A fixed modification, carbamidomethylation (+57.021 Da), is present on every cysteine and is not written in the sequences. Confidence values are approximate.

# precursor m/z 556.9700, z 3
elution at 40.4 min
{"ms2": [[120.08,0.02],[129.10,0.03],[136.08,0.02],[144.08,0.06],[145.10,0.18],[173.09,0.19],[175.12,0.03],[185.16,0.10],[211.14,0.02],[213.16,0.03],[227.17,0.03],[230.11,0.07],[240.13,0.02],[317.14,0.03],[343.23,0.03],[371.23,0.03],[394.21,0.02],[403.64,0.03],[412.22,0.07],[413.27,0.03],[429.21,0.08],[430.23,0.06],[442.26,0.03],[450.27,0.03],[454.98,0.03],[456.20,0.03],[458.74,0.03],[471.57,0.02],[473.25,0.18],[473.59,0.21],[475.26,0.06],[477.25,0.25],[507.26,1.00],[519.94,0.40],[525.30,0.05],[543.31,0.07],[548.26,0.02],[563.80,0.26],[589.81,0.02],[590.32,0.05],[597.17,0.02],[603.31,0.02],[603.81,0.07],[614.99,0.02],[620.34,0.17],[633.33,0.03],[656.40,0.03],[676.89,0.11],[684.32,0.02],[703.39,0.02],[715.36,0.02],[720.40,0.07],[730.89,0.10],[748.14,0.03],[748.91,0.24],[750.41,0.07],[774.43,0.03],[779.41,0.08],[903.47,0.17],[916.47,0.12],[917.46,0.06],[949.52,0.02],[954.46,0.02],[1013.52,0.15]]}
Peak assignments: 175.12: y(1), 916.47: y(9), 458.74: y(9) 2+, 1013.52: y(10), 507.26: y(10) 2+, 563.80: y(11) 2+, 620.34: y(12) 2+, 676.89: y(13) 2+, 720.40: y(14) 2+, 748.91: y(15) 2+, 173.09: b(2), 230.11: b(3), 317.14: b(4), 430.23: b(5), 543.31: b(6), 656.40: b(7), 949.52: y(10)-CH4SO, 475.26: y(10)-CH4SO 2+, 412.22: b(5)-H2O, 525.30: b(6)-H2O, 145.10: a(2), 211.14: internal LP, 227.17: internal LI, 371.23: internal GSLI
Best match: TAGSLILPPGPGGTM(ox)KR, very high, 99%
Modifications: oxidation on M15 | Chemical formula: C72H125N21O22S | Precursor error: -8.8 ppm | Bond coverage: 8 of 16 | Protein: F-BAR domain only protein 1 (FCHO1, O14526) | Protein positions: 383-399 | Protein's organism: Homo sapiens | Precursor neutral mass: 1667.888 Da | Order taken from the database: T1-A2, P9-K16

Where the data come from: Taxon: Homo sapiens. Frag. method: HCD.